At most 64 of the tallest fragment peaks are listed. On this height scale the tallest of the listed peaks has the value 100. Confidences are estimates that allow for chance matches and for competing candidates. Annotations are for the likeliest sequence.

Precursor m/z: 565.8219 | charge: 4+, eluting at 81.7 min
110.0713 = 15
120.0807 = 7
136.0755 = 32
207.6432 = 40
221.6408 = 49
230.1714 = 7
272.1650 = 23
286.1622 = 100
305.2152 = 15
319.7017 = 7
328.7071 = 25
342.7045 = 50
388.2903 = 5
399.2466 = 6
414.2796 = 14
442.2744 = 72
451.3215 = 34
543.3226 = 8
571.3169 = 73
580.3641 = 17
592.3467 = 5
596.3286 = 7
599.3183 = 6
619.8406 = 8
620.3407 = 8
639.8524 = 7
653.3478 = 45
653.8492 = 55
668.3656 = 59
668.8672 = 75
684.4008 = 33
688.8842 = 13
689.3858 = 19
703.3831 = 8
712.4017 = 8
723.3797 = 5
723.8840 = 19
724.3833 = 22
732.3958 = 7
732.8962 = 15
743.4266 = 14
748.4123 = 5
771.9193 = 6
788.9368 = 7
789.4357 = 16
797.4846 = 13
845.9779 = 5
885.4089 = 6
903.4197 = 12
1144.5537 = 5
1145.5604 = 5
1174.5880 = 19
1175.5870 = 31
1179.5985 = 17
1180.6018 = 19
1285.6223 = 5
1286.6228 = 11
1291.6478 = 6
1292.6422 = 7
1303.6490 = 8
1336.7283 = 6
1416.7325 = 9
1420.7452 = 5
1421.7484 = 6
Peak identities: no assignments
Candidate sequences: no peptide assigned
Neutral mass: 2259.258 Da

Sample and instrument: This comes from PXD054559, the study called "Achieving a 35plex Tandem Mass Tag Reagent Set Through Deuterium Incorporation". Organism: Homo sapiens. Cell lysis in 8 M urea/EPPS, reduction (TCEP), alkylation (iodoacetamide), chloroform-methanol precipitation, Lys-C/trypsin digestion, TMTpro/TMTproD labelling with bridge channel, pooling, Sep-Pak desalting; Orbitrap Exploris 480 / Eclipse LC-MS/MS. Sample details: material: cells. Proteolysis: trypsin. Dissociation method: HCD.